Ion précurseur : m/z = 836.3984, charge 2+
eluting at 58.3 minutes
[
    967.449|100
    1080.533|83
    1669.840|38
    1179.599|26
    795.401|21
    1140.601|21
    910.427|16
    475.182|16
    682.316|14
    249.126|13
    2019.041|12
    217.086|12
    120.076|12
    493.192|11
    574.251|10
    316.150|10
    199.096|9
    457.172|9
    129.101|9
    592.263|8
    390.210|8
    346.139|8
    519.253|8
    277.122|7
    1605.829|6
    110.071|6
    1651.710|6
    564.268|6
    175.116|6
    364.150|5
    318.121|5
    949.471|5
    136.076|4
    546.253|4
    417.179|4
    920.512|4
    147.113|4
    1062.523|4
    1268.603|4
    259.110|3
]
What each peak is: immonium Y (136.076), y1 (175.116), a2 (249.126), b2-H2O (259.110), int(SEV) (316.150), b3-H2O (346.139), b3 (364.150), y3 (390.210), b4-H2O (475.182), b4 (493.192), y4 (519.253), a5 (564.268), b5-H2O (574.251), b5 (592.263), y5 (682.316), y6 (795.401), y7 (910.427), y8 (967.449), y9-H2O (1062.523), y9 (1080.533), y10 (1179.599)
What it could be:
1) EFSEVLGDLYESQR - 0.99
Formula: C73H110N18O27
Calculated mass: 1670.7788 Da
Explained intensity: 68%
Cleavages seen: 10 of 13
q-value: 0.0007
Specificity: one end was not made by the enzyme

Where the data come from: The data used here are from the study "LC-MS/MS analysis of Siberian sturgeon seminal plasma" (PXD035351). Sample from Acipenser baerii. Proteomic characterisation of seminal plasma from mature male Siberian sturgeon after hormone-induced spermiation, combining gel-free LC-MS/MS with 2DE and blue native/SDS-PAGE. There are no experimental groups; six males were sampled and each sample was acquired over several MS1 scan ranges. Recorded for this sample: material: seminal plasma; treatment: LH-RH injection. Enzymatic digestion was performed using trypsin. Recorded on Orbitrap Exploris 480.